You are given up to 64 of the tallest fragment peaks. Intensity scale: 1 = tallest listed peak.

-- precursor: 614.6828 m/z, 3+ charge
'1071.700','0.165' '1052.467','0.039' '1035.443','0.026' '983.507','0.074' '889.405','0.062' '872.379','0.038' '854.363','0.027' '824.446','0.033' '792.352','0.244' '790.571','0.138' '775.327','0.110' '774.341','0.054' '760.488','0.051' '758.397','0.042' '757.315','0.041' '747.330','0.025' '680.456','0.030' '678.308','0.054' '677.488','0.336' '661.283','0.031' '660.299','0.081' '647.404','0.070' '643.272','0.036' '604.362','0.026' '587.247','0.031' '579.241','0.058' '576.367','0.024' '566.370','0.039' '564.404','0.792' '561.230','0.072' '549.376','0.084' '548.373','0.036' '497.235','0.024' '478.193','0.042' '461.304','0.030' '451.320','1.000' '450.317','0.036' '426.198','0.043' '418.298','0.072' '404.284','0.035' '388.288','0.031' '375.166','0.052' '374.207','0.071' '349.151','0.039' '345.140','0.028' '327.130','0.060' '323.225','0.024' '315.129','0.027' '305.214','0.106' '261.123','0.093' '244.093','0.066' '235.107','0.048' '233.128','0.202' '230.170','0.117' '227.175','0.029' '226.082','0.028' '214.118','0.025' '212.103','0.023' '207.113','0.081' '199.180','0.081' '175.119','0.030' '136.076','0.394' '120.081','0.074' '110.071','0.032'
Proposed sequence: YANETVNPYLIIK[+304.2071]
ID confidence: high, 99%
Other candidates: none
Modifications: a TMTpro tag on K13; Formula: C80[13C]7H137N17[15N]2O24; Theoretical neutral mass: 1841.0259 Da; Bond coverage: 11 of 12; Source protein: Calpain-6 (Capn6, O35646); Protein positions: 532-544; Species: Mus musculus; Observed mass: 1841.027 Da; Order not fixed by the main ion series: Y1-A2
Peak annotations: [(136.076, "immonium Y"), (199.180, "internal LI-CO"), (207.113, "a2"), (212.103, "internal NP"), (214.118, "internal VN"), (226.082, "internal NE-H2O"), (227.175, "internal LI"), (233.128, "internal PY-CO"), (235.107, "b2"), (244.093, "internal NE"), (261.123, "internal PY"), (305.214, "cleaved tag"), (315.129, "internal ANE"), (327.130, "internal NET-H2O"), (345.140, "internal NET"), (349.151, "b3"), (374.207, "internal PYL"), (375.166, "internal NPY"), (451.320, "y1"), (478.193, "b4"), (561.230, "b5-H2O"), (564.404, "y2"), (579.241, "b5"), (660.299, "b6-H2O"), (661.283, "b6-NH3"), (677.488, "y3"), (678.308, "b6"), (774.341, "b7-H2O"), (775.327, "b7-NH3"), (790.571, "y4"), (792.352, "b7"), (872.379, "b8-NH3"), (889.405, "b8"), (1035.443, "b9-NH3"), (1052.467, "b9")]

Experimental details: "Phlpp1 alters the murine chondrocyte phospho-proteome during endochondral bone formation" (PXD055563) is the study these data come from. In terms of species, the sample is from Mus musculus. Sample details: material: chondrocytes; extract: total protein (unenriched); fraction: 04. Proteolysis: trypsin. MS instrument: Orbitrap Fusion Lumos.